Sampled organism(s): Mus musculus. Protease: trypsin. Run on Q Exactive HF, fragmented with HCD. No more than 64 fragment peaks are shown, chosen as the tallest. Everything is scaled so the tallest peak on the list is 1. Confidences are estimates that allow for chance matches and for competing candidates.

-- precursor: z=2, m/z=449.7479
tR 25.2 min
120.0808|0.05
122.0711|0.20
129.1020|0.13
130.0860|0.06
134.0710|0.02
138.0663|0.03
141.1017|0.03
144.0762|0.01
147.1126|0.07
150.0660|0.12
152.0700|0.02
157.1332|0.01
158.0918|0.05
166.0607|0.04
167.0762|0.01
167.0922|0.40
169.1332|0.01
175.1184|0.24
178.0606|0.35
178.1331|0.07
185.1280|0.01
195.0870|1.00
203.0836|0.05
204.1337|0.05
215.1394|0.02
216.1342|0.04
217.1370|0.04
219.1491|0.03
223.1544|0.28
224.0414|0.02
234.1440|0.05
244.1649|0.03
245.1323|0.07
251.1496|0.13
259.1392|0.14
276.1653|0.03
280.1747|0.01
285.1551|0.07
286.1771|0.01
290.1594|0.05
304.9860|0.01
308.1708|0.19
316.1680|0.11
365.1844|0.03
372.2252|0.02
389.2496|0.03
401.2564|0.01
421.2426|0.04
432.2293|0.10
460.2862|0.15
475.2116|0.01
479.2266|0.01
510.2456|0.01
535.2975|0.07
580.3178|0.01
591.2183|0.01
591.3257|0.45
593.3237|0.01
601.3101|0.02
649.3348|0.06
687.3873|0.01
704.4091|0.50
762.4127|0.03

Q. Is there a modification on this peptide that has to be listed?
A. No, none.

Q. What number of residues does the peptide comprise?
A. The peptide has 8 residues.

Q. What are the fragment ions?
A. 175.1184 is y1+ +R | 276.1653 is y2+ +T | 389.2496 is y3+ +I | 460.2862 is y4+ +A | 591.3257 is y5+ +M | 704.4091 is y6+ +L | 421.2426 is y7++ +H | 195.0870 is b2+ +GH | 308.1708 is b3+ +L | 510.2456 is b5+ +MA | 158.0918 is y1-NH3+ | 259.1392 is y2-NH3+ | 372.2252 is y3-NH3+ | 687.3873 is y6-NH3+ | 290.1594 is b3-H2O+ | 167.0922 is a2+ | 280.1747 is a3+ | 157.1332 is int(AI-CO) | 185.1280 is int(AI) | 203.0836 is int(MA) | 215.1394 is int(IT) | 217.1370 is int(LM-CO) | 223.1544 is int(HL-CO) | 245.1323 is int(LM) | 251.1496 is int(HL) | 286.1771 is int(AIT) | 316.1680 is int(LMA)

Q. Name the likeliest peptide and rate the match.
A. GHLMAITR
Reliability: 0.99

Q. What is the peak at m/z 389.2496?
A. The ion y3+ gives the peak at m/z 389.2496; it corresponds to the last 3 residues (ITR), charge 1+.

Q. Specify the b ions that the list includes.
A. b2, b3 and b5.

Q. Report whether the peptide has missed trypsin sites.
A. Missed sites: 0.

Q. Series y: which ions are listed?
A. y1, y2, y3, y4, y5, y6 and y7.